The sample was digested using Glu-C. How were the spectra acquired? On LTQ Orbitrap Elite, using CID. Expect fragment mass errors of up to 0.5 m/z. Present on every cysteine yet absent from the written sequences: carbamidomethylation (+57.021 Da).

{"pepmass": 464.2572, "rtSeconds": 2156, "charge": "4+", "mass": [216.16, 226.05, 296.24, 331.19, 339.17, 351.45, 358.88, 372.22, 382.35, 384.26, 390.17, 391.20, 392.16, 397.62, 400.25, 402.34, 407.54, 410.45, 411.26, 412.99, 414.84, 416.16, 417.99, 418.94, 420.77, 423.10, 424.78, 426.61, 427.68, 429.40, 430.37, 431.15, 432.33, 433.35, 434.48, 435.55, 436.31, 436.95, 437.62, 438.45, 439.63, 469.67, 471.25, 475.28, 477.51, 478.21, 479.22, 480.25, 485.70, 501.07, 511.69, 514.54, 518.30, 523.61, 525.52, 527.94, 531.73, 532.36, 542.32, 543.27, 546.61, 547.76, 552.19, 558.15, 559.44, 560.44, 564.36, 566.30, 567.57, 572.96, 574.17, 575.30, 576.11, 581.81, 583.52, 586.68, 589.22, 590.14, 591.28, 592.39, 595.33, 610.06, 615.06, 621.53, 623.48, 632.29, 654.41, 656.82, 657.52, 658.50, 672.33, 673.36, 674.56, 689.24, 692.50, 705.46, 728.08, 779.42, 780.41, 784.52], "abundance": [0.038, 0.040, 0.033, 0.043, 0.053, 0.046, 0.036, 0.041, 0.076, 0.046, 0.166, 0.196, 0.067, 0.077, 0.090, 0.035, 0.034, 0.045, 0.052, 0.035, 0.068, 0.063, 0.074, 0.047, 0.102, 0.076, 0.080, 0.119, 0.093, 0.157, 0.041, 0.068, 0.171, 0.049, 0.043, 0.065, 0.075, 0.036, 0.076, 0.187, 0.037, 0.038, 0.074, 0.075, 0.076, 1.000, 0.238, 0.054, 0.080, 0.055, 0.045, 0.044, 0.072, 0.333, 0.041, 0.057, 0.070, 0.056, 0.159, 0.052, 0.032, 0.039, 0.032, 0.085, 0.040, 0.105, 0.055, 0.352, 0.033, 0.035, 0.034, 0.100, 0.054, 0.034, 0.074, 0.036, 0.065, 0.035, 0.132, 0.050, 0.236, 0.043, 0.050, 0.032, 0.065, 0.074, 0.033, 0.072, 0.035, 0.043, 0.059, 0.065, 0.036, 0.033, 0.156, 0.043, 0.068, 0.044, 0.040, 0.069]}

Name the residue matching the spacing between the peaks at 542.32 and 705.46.
gap=163.14; residue=tyrosine (Y); residue mass=163.06

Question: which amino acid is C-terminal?
That is glutamate (E).

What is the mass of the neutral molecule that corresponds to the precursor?
1853.000 Da = 4 × (m/z − 1.00728).

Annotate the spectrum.
| m/z | ion |
|---|---|
| 478.21 | y4 |
| 566.30 | y15^3 or y10-H2O^2 |
| 523.61 | y14^3 |
| 479.22 | y4 M+1 |
| 595.33 | y16^3 |
| 391.20 | y3 |
| 438.45 | y11^3 |
| 390.17 | y7^2 |
| 542.32 | b6 |
| 692.50 | y12^2 |
| 591.28 | y5 |
| 575.30 | y10^2 |
| 400.25 | b4 |
| 471.25 | b5 |
| 392.16 | y3 M+1 |
| 543.27 | b6 M+1 |
| 592.39 | y5 M+1 |
| 779.42 | y7 |
| 705.46 | b7 |

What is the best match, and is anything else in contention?
#1 ASKLAAYNKKSTISSRE (prob. 0.99)